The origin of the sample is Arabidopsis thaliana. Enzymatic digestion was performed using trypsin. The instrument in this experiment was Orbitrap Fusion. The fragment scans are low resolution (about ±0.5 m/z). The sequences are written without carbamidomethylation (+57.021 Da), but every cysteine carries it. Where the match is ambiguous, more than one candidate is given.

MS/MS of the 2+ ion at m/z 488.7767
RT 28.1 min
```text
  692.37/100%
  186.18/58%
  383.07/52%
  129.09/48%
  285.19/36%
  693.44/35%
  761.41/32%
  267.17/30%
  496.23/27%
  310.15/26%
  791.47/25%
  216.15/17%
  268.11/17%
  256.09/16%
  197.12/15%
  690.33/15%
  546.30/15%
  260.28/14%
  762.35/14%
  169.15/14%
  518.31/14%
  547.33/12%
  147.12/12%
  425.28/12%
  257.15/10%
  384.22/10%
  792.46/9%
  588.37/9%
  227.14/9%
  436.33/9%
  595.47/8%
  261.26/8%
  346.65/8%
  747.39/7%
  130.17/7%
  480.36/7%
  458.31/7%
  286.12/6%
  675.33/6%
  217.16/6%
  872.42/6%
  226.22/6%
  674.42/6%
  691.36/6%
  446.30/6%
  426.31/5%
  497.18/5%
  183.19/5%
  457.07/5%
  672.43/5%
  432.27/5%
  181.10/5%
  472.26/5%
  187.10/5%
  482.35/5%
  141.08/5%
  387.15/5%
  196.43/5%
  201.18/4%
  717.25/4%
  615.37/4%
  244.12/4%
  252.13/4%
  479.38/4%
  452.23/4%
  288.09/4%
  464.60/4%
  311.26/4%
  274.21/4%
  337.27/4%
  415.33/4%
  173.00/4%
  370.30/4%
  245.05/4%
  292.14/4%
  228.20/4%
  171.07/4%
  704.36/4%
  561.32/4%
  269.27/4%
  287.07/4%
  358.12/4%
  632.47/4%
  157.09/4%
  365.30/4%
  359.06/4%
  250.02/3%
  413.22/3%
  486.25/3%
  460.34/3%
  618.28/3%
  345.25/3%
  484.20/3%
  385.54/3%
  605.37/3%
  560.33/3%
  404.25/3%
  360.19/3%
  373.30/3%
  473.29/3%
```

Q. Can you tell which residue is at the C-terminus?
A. K = lysine.

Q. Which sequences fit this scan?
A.
1. GKVPVADYK | very strong

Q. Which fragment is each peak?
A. 129.09 (y(1)-H2O+), 147.12 (y(1)+), 169.15 (b(2)-NH3+), 186.18 (b(2)+), 267.17 (b(3)-H2O+), 285.19 (b(3)+), 292.14 (y(2)-H2O+), 310.15 (y(2)+), 365.30 (b(4)-NH3+), 425.28 (y(3)+), 496.23 (y(4)+), 497.18 (y(4)+ isotope), 595.47 (y(5)+), 675.33 (y(6)-NH3+), 692.37 (y(6)+), 693.44 (y(6)+ isotope), 791.47 (y(7)+), 792.46 (y(7)+ isotope)